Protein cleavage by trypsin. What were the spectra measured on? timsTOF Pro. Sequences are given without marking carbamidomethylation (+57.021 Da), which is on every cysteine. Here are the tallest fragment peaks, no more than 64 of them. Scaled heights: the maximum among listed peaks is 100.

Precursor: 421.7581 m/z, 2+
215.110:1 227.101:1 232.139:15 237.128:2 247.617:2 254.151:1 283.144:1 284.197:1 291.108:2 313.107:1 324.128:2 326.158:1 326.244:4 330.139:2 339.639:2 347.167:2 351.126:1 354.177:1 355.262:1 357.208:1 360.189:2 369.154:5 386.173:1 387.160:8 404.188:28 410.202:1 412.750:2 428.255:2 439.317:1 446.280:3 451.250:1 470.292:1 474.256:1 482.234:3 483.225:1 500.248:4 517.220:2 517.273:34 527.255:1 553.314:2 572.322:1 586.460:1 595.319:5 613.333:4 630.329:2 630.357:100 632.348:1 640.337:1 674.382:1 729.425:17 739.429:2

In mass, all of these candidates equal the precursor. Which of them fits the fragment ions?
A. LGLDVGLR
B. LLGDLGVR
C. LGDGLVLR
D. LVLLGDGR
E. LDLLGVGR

D

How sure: 0.99
Fragment annotation: 232.14 (y2) | 347.17 (y3) | 404.19 (y4) | 517.27 (y5) | 630.36 (y6) | 729.43 (y7) | 326.24 (b3) | 330.14 (y3-NH3) | 387.16 (y4-NH3) | 500.25 (y5-NH3) | 613.33 (y6-NH3) | 412.75 (precursor-H2O++) | 284.20 (LLG internal)